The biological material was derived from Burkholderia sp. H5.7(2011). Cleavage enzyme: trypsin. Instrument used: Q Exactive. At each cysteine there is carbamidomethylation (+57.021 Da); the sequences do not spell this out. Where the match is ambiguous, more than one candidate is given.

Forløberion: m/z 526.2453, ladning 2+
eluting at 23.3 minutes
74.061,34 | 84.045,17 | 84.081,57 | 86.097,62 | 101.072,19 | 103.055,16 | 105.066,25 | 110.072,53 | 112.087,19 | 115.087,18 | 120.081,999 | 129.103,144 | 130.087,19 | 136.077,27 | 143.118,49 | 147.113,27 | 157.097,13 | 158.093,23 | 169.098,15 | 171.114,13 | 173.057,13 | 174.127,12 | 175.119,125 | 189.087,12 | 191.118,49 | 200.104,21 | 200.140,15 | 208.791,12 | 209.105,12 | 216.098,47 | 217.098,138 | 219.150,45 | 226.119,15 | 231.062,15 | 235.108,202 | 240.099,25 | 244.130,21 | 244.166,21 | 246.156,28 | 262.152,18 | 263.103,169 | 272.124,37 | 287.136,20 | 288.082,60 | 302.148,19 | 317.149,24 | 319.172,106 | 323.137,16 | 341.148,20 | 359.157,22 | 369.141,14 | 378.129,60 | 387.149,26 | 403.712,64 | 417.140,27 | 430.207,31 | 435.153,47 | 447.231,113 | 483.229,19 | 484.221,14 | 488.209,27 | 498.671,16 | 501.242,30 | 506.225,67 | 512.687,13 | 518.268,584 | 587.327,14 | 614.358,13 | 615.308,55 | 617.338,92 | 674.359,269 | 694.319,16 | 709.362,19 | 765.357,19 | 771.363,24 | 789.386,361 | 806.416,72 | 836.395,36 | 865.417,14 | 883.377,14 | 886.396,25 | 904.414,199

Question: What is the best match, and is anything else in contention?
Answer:
* FDDGVAQGSR: 0.99

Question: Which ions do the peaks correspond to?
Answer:
- 84.045: imm. Q-NH3
- 101.072: imm. Q
- 112.087: imm. R-NH3
- 120.081: imm. F
- 129.103: internal-GV-CO
- 143.118: internal-VA-CO
- 157.097: internal-GV
- 158.093: y1-NH3
- 171.114: internal-VA
- 173.057: internal-DG
- 175.119: y1
- 200.104: internal-AQ
- 231.062: internal-DD
- 235.108: a2
- 262.152: y2
- 263.103: b2
- 272.124: internal-DGV
- 288.082: internal-DDG
- 302.148: y3-NH3
- 319.172: y3
- 378.129: b3
- 387.149: internal-DDGV
- 417.140: b4-H2O
- 430.207: y4-NH3
- 435.153: b4
- 447.231: y4
- 501.242: y5-NH3
- 518.268: y5
- 617.338: y6
- 674.359: y7
- 789.386: y8
- 886.396: y9-H2O
- 904.414: y9

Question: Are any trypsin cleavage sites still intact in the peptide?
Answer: Missed cleavages: none.

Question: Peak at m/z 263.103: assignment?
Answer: The peak at m/z 263.103 comes from b2, that is, the first 2 residues (FD), charge 1+.